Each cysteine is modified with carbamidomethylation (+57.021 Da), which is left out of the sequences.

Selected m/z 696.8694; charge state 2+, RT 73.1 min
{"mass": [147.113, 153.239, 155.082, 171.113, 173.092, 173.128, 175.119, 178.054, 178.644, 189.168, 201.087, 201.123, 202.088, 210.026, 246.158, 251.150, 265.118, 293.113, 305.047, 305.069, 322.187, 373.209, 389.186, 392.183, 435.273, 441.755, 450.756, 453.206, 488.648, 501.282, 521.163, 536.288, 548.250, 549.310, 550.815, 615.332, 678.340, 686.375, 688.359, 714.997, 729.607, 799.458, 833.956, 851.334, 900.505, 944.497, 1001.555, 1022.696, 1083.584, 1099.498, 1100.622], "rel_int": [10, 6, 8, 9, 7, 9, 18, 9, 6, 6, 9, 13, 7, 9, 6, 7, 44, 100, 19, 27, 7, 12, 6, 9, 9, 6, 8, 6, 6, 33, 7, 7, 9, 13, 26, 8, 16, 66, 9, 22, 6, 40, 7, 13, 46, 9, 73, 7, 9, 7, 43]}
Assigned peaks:
175.119	y1+
322.187	y2+
435.273	y3+
549.310	y4+
686.375	y5+
799.458	y6+
900.505	y7+
450.756	y7++
1001.555	y8+
501.282	y8++
1100.622	y9+
550.815	y9++
615.332	y10++
293.113	b2+
392.183	b3+
441.755	y7-H2O++
265.118	a2+
688.359	prec-NH3++
173.128	internal VT-CO
201.123	internal VT
251.150	internal IH
Peptide matches:
1) YEVTTIHNLFR [99%]
Modifications: none
Formula: C64H97N17O18
Precursor error: +3.2 ppm
Cleavages seen: 10 of 10
Organism: Mus musculus
Measured neutral mass: 1391.724 Da
Order not fixed by the main ion series: none

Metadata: The sample was obtained from Mus musculus. The study tests how amyloid pathology in the 5xFAD Alzheimer's disease mouse model changes the cerebrospinal fluid proteome, using an improved CSF collection method. CSF from 7-month-old 5xFAD mice and wild-type littermates (n = 5 each) was analysed by label-free LC-MS/MS with both data-dependent and data-independent acquisition. Sample details: material: cerebrospinal fluid. Digestion: trypsin. Fragmentation by HCD; spectra measured on Q Exactive HF.